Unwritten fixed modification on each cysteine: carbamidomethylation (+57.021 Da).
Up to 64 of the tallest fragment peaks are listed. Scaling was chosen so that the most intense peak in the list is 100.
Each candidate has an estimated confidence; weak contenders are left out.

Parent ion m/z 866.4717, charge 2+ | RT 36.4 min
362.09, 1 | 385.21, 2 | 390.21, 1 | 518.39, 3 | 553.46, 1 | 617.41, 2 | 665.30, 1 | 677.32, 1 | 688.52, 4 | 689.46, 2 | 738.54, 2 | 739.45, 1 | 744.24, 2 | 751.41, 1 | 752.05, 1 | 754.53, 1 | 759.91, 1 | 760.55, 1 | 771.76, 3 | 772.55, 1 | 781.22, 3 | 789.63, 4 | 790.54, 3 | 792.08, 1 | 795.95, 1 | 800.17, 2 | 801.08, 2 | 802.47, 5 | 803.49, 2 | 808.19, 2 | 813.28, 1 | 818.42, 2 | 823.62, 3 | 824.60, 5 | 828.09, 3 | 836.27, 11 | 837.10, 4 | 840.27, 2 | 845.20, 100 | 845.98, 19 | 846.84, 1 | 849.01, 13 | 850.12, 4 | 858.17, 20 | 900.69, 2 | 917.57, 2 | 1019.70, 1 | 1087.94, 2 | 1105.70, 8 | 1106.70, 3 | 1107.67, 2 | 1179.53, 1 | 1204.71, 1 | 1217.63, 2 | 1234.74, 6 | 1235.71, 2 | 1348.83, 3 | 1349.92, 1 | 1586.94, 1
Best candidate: [Carbamyl]-VNKLESTQTAVRGSAK
Reliability: 75%
Close rivals: VNK[Carbamyl]LESTQTAVRGSAK (15%)
Too few site-determining ions to place the modification firmly.
From protein: Cell wall-associated protease (wprA, P54423); Protein positions: 738-753; Measured neutral mass: 1730.929 Da
Assignments (top candidate):
- y5, 518.39
- y7, 688.52
- y7 isotope, 689.46
- y14(2+), 738.54
- y8, 789.63
- y9, 917.57
- y11, 1105.70
- y11 isotope, 1106.70
- y12, 1234.74
- y12 isotope, 1235.71

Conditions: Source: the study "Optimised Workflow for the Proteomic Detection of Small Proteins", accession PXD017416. The sample was taken from Bacillus subtilis subsp. subtilis str. 168. Recorded for this sample: strain: 168 trp+; material: cells; extract: Lys-C digest; method: LTQ Orbitrap Elite, CID. Dissociation method: CID. Fragment masses are of low resolution, good to about 0.5 m/z.